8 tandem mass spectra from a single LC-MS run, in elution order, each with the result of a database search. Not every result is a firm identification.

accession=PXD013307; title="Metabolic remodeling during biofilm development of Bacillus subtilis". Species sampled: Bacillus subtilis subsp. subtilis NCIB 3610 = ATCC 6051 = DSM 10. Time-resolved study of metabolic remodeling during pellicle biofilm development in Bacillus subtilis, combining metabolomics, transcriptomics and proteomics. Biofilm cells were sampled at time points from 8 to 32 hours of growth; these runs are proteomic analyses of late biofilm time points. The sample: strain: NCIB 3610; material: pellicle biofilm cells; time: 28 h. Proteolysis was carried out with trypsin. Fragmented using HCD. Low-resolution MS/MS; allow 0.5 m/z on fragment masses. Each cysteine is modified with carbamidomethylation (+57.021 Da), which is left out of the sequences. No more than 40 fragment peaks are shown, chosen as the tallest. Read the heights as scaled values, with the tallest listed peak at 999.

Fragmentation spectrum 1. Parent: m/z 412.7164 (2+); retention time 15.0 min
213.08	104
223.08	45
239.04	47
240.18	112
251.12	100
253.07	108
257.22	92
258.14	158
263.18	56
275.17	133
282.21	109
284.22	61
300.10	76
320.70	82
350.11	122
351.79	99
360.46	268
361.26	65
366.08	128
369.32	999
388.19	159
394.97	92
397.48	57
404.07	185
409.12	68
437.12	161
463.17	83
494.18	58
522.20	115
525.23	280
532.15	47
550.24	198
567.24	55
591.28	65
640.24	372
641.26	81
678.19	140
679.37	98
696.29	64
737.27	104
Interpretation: SPDHIQK, 99%
Formula: C35H57N11O12
Precursor mass error: -0.7 ppm
Matched intensity: 56%
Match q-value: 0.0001
Protein: Septum site-determining protein MinC (minC, Q01463)
Position in protein: 183-189
Labelled peaks:
275.17  y(2) +QK
388.19  y(3) +I
525.23  y(4) +H
263.18  y(4)++
640.24  y(5) +D
320.70  y(5)++
737.27  y(6) +P
369.32  y(6)++
300.10  b(3) +SPD
437.12  b(4) +H
550.24  b(5) +I
678.19  b(6) +Q
532.15  b(5)-H2O
409.12  a(4)
522.20  a(5)
641.26  y(5) isotope

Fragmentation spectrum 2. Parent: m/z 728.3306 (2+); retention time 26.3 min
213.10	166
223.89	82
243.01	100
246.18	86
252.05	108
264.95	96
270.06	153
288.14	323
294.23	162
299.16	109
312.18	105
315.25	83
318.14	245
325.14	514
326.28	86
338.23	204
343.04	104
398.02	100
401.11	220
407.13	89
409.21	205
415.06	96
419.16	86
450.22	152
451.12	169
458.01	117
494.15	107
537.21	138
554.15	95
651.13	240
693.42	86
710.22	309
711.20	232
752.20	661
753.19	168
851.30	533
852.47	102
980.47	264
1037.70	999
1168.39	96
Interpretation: ETGMGEVTNQAYR, 99%
Formula: C59H94N18O23S
Precursor mass error: +0.4 ppm
Matched intensity: 59%
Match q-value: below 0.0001
Protein: Polyketide synthase PksJ (pksJ, P40806)
Position in protein: 4369-4381
Labelled peaks:
338.23  y(2) +YR
409.21  y(3) +A
537.21  y(4) +Q
651.13  y(5) +N
752.20  y(6) +T
851.30  y(7) +V
980.47  y(8) +E
1037.70  y(9) +G
1168.39  y(10) +M
288.14  b(3) +ETG
419.16  b(4) +M
213.10  b(2)-H2O
270.06  b(3)-H2O
401.11  b(4)-H2O
458.01  b(5)-H2O
753.19  y(6) isotope
852.47  y(7) isotope

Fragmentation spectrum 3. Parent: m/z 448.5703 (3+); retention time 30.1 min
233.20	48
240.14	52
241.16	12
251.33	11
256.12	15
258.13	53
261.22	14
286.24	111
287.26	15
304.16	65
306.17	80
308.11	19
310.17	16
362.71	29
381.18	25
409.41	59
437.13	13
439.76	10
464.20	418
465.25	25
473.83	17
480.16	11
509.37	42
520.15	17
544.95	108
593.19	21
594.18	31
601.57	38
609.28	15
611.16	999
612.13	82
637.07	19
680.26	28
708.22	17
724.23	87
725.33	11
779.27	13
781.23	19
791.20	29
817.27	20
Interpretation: AAIAAEHALDAYK, 90%
Formula: C60H94N16O19
Precursor mass error: +0.7 ppm
Matched intensity: 10%
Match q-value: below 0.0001
Protein: Toxin YwqJ (ywqJ, P96722)
Position in protein: 328-340
Labelled peaks:
381.18  y(3) +AYK
680.26  y(6) +ALD
817.27  y(7) +H
409.41  y(7)++
544.95  y(10)++ +AAE
601.57  y(11)++ +I

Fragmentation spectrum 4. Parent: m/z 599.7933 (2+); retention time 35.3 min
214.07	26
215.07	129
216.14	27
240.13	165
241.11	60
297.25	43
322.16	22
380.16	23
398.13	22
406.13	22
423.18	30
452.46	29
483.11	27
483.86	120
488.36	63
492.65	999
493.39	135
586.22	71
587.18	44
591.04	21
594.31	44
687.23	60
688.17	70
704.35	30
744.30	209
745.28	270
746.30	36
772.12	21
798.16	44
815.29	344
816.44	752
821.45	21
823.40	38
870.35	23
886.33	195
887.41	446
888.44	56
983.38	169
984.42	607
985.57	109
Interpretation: ISFM(ox)LNDSGAK, 60%
Labelled peaks:
687.23  y(7)-NH3

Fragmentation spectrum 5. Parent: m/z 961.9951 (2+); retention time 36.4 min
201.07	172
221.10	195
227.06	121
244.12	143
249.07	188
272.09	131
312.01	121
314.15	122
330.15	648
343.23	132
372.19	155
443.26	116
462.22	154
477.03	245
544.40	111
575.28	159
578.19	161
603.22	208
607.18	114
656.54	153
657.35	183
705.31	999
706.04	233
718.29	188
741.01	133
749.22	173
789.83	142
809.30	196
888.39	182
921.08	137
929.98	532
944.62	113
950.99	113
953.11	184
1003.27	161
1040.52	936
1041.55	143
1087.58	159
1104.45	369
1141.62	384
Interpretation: KITFLDTPGHAAFTTM(ox)R, 70%; alternatively EAEIAPPQHYQIEIER, 10%
Another sequence also explains some of the peaks.
Labelled peaks, taking the likeliest candidate:
1104.45  y(10)
343.23  b(3) +KIT
603.22  b(5) +FL
718.29  b(6) +D
462.22  a(4)
575.28  a(5)
953.11  p-H2O++

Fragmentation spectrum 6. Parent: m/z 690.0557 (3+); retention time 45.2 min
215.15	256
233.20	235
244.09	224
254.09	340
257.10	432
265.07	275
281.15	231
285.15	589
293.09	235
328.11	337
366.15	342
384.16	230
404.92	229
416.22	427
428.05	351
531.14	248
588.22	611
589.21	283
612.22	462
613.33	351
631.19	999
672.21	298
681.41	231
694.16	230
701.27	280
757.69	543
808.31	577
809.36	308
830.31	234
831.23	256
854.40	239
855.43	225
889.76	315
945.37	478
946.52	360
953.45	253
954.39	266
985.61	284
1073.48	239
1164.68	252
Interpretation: HFVFYNPPIVNKPLNIR, 99%
Formula: C100H150N26O22
Precursor mass error: +1.7 ppm
Matched intensity: 40%
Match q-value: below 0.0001
Protein: Uncharacterized ATP-dependent helicase YprA (yprA, P50830)
Position in protein: 254-270
Labelled peaks:
612.22  y(5)
854.40  y(7) +NK
428.05  y(7)++
953.45  y(8) +V
631.19  y(11)++ +PPI
285.15  b(2) +HF
384.16  b(3) +V
531.14  b(4) +F
694.16  b(5) +Y
808.31  b(6) +N
404.92  b(6)++
366.15  b(3)-H2O
257.10  a(2)
809.36  b(6) isotope

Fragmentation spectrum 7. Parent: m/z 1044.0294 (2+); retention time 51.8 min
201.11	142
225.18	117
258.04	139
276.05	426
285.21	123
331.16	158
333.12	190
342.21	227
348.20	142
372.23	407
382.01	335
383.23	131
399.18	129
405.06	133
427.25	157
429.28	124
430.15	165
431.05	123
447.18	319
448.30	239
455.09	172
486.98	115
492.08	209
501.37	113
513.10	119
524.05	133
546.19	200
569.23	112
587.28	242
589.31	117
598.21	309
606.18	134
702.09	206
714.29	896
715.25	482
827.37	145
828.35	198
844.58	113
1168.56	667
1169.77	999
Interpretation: TVFQENSLPEDIPAVNWK, 90%
Formula: C95H143N23O30
Precursor mass error: +3.4 ppm
Matched intensity: 39%
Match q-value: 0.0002
Protein: Tyrosine--tRNA ligase 2 (tyrS2, P25151)
Position in protein: 331-348
Labelled peaks:
333.12  y(2) +WK
447.18  y(3) +N
546.19  y(4) +V
714.29  y(6) +PA
827.37  y(7) +I
1168.56  y(10) +PED
201.11  b(2) +TV
348.20  b(3) +F
430.15  y(3)-NH3
331.16  b(3)-NH3
587.28  b(5)-H2O
715.25  y(6) isotope

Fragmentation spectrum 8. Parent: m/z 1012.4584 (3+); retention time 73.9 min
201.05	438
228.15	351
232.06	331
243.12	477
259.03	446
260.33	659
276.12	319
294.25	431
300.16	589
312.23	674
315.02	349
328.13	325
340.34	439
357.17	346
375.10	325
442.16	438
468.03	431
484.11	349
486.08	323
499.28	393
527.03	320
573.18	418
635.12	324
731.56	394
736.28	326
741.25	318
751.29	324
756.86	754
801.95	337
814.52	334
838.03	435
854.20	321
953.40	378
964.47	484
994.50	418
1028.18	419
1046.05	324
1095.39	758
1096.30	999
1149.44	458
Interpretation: GQGAGDQAGEDYYEAEVSLMDLEEALFK, 90%
Formula: C131H195N31O50S
Precursor mass error: +4.7 ppm
Matched intensity: 17%
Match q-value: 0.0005
Protein: Stress response UPF0229 protein YhbH (yhbH, P45742)
Position in protein: 108-135
Labelled peaks:
294.25  y(2) +FK
736.28  y(6)
964.47  y(8) +DL
243.12  b(3) +GQG
1149.44  b(12)
756.86  b(15)++ +YEA